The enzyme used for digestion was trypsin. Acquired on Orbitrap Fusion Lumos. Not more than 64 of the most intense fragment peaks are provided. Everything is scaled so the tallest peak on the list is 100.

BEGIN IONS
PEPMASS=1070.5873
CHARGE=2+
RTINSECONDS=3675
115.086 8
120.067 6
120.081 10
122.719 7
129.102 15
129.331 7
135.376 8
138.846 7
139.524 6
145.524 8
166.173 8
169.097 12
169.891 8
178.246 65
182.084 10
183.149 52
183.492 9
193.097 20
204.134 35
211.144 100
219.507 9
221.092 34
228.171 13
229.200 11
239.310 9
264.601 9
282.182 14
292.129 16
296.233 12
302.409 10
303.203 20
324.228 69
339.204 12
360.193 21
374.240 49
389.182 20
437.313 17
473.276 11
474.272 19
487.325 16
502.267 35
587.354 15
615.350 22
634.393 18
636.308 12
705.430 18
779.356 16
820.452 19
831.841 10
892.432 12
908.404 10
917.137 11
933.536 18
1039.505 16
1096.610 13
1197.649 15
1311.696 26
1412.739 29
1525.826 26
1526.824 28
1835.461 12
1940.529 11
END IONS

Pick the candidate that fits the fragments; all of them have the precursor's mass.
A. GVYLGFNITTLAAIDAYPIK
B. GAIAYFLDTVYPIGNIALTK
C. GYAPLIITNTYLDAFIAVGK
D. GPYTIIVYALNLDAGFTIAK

C
Compare the matched b and y ions: 0 for A, 0 for B, 18 for C and 0 for D.

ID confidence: 99%
Matched peaks:
* 120.08 = Imm-F
* 129.10 = y1-18
* 193.10 = a2
* 204.13 = y2
* 221.09 = b2
* 282.18 = internal-APL
* 292.13 = b3
* 303.20 = y3
* 324.23 = internal-PLI
* 374.24 = y4
* 389.18 = b4
* 437.31 = internal-PLII
* 474.27 = a5
* 487.33 = y5
* 502.27 = b5
* 587.35 = a6
* 615.35 = b6
* 634.39 = y6
* 705.43 = y7
* 820.45 = y8
* 933.54 = y9
* 1096.61 = y10
* 1197.65 = y11
* 1311.70 = y12
* 1412.74 = y13
* 1525.83 = y14
* 1526.82 = y14+i